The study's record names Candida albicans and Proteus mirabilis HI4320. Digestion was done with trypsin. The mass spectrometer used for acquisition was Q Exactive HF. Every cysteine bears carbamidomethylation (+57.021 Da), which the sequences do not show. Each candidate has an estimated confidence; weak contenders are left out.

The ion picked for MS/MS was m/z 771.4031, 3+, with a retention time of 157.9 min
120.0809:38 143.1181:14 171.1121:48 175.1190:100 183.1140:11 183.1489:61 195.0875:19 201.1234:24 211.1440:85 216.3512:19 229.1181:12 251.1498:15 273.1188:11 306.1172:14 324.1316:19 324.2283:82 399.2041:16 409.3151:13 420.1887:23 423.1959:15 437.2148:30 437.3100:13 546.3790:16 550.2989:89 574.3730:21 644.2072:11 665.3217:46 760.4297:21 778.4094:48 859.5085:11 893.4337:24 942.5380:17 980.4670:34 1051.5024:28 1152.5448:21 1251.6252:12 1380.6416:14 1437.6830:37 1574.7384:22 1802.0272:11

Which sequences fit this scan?
IGMPLLIHGEVTASDIDIFDR (almost certain, 99%)

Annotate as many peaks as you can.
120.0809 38 immonium F
143.1181 14 a2
171.1121 48 b2
175.1190 100 y1
183.1140 11 internal-VT-H2O
183.1489 61 internal-PL-CO
195.0875 19 internal-HG
201.1234 24 internal-VT
211.1440 85 internal-PL
216.3512 19 unknown
229.1181 12 internal-EV
251.1498 15 internal-IH
273.1188 11 y2-NH3
306.1172 14 internal-HGE-H2O
324.1316 19 internal-HGE
324.2283 82 internal-PLL
399.2041 16 b4
409.3151 13 unknown
420.1887 23 y3-NH3
423.1959 15 internal-HGEV
437.2148 30 y3
437.3100 13 internal-PLLI
546.3790 16 unknown
550.2989 89 y4
574.3730 21 internal-PLLIH
644.2072 11 unknown
665.3217 46 y5
760.4297 21 unknown
778.4094 48 y6
859.5085 11 unknown
893.4337 24 y7
942.5380 17 unknown
980.4670 34 y8
1051.5024 28 y9
1152.5448 21 y10
1251.6252 12 y11
1380.6416 14 y12
1437.6830 37 y13
1574.7384 22 y14
1802.0272 11 unknown

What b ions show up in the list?
b2 and b4.

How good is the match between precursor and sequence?
Expected m/z 771.4033; deviation -0.3 ppm.

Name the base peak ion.
m/z 175.1190 is due to y1, that is, the last residue (R), charge 1+.